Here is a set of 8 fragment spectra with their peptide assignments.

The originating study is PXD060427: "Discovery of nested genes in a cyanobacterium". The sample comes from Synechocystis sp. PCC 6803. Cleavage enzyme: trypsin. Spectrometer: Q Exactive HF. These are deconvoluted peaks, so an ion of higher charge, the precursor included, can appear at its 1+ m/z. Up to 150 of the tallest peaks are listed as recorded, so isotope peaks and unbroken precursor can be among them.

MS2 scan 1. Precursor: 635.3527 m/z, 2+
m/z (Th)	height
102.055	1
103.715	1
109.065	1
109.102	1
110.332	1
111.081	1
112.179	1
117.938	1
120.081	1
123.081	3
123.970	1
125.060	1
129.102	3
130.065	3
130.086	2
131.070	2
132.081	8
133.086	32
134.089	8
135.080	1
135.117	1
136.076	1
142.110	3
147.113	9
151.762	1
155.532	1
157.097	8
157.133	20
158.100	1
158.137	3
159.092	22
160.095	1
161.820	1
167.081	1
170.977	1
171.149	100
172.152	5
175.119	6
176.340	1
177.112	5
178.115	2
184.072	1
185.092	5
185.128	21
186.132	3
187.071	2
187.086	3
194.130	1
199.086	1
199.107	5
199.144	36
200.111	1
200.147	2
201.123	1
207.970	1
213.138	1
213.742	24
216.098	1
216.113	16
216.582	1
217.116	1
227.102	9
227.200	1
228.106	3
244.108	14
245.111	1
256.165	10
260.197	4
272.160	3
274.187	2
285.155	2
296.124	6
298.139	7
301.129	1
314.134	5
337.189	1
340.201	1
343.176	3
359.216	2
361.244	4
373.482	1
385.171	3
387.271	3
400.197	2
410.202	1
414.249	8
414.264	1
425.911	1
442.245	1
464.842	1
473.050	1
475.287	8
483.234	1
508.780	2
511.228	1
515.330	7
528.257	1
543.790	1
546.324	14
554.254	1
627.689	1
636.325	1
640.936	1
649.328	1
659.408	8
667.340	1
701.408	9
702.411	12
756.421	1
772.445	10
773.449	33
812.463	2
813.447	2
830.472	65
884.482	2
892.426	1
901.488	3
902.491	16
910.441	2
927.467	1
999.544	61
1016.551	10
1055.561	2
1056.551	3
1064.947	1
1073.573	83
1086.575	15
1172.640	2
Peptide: ALSPEAWQLVR
Confidence: 90%
Fragment annotation:
102.055	imm(E)
157.133	a2+
158.137	a2+ isotope
159.092	imm(W)
160.095	imm(W) isotope
175.119	y1+
185.128	b2+
186.132	b2+ isotope
272.160	b3+
274.187	y2+
387.271	y3+
442.245	y7-H2O++
515.330	y4+
701.408	y5+
772.445	y6+
901.488	y7+

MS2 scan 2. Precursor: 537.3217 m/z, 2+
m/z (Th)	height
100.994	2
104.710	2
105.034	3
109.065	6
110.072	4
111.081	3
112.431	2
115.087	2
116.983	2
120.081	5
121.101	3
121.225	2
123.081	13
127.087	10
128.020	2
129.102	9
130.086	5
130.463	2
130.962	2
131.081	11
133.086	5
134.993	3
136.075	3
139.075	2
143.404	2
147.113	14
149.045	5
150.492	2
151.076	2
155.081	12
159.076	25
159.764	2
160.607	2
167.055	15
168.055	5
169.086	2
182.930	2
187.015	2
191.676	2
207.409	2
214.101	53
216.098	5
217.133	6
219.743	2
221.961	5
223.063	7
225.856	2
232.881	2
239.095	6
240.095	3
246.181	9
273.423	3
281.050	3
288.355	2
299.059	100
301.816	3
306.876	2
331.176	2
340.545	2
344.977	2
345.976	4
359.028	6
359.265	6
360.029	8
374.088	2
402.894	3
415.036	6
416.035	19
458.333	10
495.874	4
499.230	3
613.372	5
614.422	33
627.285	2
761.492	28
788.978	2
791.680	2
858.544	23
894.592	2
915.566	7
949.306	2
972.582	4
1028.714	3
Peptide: TGGPFGVVIVK
Confidence: 99%
Fragment annotation:
120.081	imm(F)
129.102	y1-H2O+
130.086	y1-NH3+
131.081	a2+
147.113	y1+
159.076	b2+
216.098	b3+
246.181	y2+
359.265	y3+
458.333	y4+
499.230	b6-H2O+
613.372	PFGVVI internal
614.422	y6+
761.492	y7+
858.544	y8+
915.566	y9+
972.582	y10+

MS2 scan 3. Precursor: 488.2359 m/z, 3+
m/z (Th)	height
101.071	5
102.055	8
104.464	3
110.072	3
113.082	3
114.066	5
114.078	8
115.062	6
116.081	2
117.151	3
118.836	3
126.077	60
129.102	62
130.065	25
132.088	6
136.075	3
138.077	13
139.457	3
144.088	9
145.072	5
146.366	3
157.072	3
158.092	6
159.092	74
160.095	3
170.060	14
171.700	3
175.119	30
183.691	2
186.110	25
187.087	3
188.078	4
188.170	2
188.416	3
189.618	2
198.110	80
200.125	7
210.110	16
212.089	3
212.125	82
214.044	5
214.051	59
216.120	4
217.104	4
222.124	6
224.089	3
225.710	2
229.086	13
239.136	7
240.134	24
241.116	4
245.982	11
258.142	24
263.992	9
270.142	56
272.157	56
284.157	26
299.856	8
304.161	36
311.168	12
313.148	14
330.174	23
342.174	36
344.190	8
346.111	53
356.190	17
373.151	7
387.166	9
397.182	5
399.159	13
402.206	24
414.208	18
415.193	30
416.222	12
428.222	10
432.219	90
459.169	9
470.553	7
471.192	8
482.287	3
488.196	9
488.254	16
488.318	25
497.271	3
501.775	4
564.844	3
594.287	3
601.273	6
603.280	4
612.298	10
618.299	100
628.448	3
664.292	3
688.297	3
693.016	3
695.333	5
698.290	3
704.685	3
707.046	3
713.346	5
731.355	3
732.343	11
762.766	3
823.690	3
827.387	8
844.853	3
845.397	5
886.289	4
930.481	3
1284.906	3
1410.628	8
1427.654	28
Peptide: EKKEDTNWQER
Confidence: 99%
Fragment annotation:
101.071	imm(Q)
102.055	a1+
158.092	y1-NH3+
159.092	imm(W)
160.095	imm(W) isotope
175.119	y1+
240.134	b2-H2O+
241.116	b2-NH3+
258.142	b2+
304.161	y2+
414.208	y3-H2O+
415.193	y3-NH3+
432.219	y3+
497.271	b4-H2O+
601.273	y4-NH3+
603.280	y9++
612.298	b5-H2O+
618.299	y4+
713.346	b6-H2O+
731.355	b6+
732.343	y5+
827.387	b7-H2O+
845.397	b7+

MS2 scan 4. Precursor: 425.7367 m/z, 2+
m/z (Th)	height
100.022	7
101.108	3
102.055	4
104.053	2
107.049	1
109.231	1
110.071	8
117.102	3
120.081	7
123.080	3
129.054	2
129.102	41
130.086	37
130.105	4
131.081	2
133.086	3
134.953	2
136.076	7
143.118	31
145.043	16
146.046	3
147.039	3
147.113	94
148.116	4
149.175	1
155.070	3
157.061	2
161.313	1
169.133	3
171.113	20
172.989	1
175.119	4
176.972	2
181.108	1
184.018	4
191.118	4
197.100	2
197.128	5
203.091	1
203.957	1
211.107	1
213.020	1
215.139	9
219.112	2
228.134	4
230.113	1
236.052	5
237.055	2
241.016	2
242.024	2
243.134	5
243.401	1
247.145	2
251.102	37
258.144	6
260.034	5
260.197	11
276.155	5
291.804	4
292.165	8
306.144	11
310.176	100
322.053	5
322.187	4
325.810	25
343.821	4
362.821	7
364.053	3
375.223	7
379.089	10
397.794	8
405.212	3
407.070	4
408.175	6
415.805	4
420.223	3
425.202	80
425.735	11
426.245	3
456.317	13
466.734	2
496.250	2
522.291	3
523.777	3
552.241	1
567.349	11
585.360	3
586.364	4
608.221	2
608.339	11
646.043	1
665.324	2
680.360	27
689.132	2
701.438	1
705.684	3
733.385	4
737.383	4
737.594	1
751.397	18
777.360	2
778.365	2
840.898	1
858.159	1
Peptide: VASAFVEK
Confidence: 99%
Fragment annotation:
101.108	imm(K)
102.055	imm(E)
120.081	imm(F)
129.102	y1-H2O+
130.086	y1-NH3+
130.105	y1-H2O+ isotope
143.118	a2+
147.113	y1+
148.116	y1+ isotope
171.113	b2+
230.113	ASA internal
258.144	b3+
276.155	y2+
306.144	SAF internal
375.223	y3+
405.212	SAFV internal
425.735	parent++
522.291	y4+
680.360	y6+
733.385	y7-H2O+
751.397	y7+

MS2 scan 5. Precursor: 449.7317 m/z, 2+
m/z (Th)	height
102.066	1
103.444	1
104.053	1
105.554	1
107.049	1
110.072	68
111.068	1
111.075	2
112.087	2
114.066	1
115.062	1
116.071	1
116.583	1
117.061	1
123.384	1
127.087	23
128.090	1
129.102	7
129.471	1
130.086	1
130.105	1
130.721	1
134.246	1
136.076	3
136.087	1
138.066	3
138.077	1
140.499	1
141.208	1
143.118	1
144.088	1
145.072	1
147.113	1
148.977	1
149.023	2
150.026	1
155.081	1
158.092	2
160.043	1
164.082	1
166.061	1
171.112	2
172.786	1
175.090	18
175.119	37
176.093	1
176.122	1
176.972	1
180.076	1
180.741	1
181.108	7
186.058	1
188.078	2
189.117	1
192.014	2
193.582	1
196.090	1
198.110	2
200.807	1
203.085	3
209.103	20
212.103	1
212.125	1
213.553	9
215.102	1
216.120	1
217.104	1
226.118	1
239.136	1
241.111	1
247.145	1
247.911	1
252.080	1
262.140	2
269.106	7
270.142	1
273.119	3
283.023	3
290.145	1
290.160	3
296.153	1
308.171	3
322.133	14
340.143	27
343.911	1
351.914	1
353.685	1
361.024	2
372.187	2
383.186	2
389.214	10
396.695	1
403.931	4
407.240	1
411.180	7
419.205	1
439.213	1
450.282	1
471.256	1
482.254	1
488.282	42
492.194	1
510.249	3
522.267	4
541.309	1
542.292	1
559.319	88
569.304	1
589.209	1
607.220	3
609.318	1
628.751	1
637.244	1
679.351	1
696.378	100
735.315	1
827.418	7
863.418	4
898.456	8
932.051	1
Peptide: AMHAVVDR
Confidence: 99%
Fragment annotation:
104.053	imm(M)
110.072	imm(H)
111.075	imm(H) isotope
112.087	imm(R-NH3)
143.118	AV-CO internal
158.092	y1-NH3+
171.112	AV internal
175.090	a2+
175.119	y1+
176.093	a2+ isotope
176.122	y1+ isotope
181.108	HA-CO internal
203.085	b2+
209.103	HA internal
215.102	VD internal
241.111	MH-CO internal
269.106	MH internal
273.119	y2-NH3+
290.145	y2+
296.153	b6-H2O++
308.171	HAV internal
322.133	b3-H2O+
340.143	b3+
372.187	y3-NH3+
383.186	a4+
389.214	y3+
407.240	HAVV internal
411.180	b4+
439.213	MHAV internal
471.256	y4-NH3+
482.254	a5+
488.282	y4+
510.249	b5+
541.309	y5-H2O+
542.292	y5-NH3+
559.319	y5+
609.318	b6+
679.351	y6-NH3+
696.378	y6+
827.418	y7+
898.456	parent+

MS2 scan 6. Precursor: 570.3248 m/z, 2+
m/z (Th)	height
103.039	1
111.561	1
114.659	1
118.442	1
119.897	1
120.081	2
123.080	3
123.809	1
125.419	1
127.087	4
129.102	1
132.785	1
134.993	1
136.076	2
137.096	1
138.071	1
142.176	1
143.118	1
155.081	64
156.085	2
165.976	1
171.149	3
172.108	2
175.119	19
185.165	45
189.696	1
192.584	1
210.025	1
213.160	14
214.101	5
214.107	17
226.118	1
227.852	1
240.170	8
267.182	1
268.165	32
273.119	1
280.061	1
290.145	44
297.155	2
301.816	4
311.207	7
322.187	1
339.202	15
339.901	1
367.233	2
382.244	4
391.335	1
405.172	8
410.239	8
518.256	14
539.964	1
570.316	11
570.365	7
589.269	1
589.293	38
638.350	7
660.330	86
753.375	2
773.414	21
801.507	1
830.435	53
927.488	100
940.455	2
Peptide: VLPGIAALDDR
Confidence: 99%
Fragment annotation:
127.087	PG-CO internal
155.081	PG internal
156.085	PG internal isotope
175.119	y1+
185.165	a2+
213.160	b2+
268.165	LPG internal
273.119	y2-NH3+
290.145	y2+
339.202	PGIA internal
367.233	b4+
405.172	y3+
410.239	PGIAA internal
518.256	y4+
589.293	y5+
660.330	y6+
773.414	y7+
830.435	y8+
927.488	y9+

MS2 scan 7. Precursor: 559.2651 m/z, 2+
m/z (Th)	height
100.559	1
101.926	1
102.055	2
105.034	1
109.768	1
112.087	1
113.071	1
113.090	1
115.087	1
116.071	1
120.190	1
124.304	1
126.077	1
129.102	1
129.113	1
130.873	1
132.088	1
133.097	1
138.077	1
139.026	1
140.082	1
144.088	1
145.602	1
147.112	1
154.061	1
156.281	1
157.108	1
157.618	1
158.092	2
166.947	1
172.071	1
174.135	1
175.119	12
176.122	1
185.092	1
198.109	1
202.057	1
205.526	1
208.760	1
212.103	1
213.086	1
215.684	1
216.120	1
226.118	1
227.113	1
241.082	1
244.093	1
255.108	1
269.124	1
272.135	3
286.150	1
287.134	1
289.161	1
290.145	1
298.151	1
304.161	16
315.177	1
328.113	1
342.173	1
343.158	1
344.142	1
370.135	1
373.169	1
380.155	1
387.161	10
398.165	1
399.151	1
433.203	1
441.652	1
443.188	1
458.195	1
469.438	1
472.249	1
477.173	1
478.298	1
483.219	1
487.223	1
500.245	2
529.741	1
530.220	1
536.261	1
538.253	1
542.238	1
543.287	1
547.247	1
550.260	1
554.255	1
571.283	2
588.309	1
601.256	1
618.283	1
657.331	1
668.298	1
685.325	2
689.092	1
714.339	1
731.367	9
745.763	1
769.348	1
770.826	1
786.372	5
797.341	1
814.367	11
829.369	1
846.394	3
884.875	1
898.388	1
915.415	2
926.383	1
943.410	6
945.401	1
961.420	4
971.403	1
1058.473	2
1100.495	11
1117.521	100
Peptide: RDDLANEER
Confidence: 99%
Fragment annotation:
102.055	imm(E)
112.087	imm(R-NH3)
113.090	imm(R-NH3) isotope
129.113	a1+
157.108	y1-H2O+
158.092	y1-NH3+
175.119	y1+
176.122	y1+ isotope
255.108	b2-NH3+
272.135	b2+
286.150	y2-H2O+
287.134	y2-NH3+
304.161	y2+
344.142	DDL internal
370.135	b3-NH3+
387.161	b3+
433.203	y3+
472.249	a4+
483.219	b4-NH3+
500.245	b4+
530.220	y4-NH3+
543.287	a5+
547.247	y4+
550.260	parent-H2O++
554.255	b5-NH3+
571.283	b5+
601.256	y5-NH3+
618.283	y5+
657.331	a6+
668.298	b6-NH3+
685.325	b6+
714.339	y6-NH3+
731.367	y6+
786.372	a7+
797.341	b7-NH3+
814.367	b7+
829.369	y7-NH3+
846.394	y7+
915.415	a8+
926.383	b8-NH3+
943.410	b8+
961.420	y8+
1117.521	parent+

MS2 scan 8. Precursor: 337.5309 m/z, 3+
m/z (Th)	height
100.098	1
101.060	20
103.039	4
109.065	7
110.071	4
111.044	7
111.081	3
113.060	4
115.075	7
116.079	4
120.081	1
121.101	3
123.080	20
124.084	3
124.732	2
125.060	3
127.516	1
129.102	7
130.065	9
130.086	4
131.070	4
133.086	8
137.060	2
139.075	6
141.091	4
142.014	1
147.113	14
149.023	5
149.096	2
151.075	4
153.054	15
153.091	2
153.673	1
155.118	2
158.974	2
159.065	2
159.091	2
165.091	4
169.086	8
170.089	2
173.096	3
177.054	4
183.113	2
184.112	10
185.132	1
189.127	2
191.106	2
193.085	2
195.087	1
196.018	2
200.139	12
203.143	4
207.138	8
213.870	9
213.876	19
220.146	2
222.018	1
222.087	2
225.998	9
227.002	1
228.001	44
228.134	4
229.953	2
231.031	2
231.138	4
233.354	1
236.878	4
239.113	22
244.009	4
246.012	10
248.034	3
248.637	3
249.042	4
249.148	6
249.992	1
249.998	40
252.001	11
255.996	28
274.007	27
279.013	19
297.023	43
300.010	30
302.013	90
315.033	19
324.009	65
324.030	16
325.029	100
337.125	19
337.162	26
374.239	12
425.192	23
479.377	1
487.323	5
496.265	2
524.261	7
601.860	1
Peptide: THWVINLK
Confidence: 90%
Fragment annotation:
110.071	imm(H)
129.102	y1-H2O+
130.086	y1-NH3+
147.113	y1+
159.091	imm(W)
239.113	b2+
374.239	y3+
425.192	b3+
487.323	y4+
496.265	a4+
524.261	b4+